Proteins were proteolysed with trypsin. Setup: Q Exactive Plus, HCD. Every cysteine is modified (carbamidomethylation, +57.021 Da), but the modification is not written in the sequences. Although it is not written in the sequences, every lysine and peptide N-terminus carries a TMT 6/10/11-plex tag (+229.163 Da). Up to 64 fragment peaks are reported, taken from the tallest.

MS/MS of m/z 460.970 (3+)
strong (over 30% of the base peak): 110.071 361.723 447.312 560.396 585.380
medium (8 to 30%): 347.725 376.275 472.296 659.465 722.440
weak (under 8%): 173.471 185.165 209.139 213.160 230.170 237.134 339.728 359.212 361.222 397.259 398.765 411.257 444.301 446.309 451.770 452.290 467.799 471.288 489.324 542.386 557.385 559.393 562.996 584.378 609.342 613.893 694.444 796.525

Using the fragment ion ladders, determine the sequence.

The 3+ precursor at m/z 460.970 corresponds to a neutral mass of 1379.888 Da.

For the y series, read from the C-terminus and start from water plus a proton (19.018):
y1 376.275: +357.257 = K(+229.16)
y2 447.312: +71.037 = A
y3 560.396: +113.084 = L/I
y4 659.465: +99.069 = V
y5 796.525: +137.060 = H
From the final y ion to the whole peptide (MH+): 584.37 = unidentified residues

b fragments, read from the N-terminus, starting with one proton (1.007):
b1 359.212: +358.205 = E with the terminal +229.16
b2 472.296: +113.084 = L/I
b3 585.380: +113.084 = L/I
b4 722.440: +137.060 = H

matched_peptide = ELLHVLAK; calculated_mass = 1379.891 Da. The steps do not tell L from I, so the letters chosen there are not shown by the ladders.

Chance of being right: 0.99
Assignments:
110.071  immonium H
185.165  internal VL-CO
209.139  internal HV-CO
213.160  internal VL
230.170  whole tag
237.134  internal HV
359.212  b1+
361.723  b4++
376.275  y1+
398.765  y5++
411.257  b5++
444.301  a2+
447.312  y2+
467.799  b6++
472.296  b2+
542.386  y3-H2O+
557.385  a3+
560.396  y3+
585.380  b3+
659.465  y4+
694.444  a4+
722.440  b4+
796.525  y5+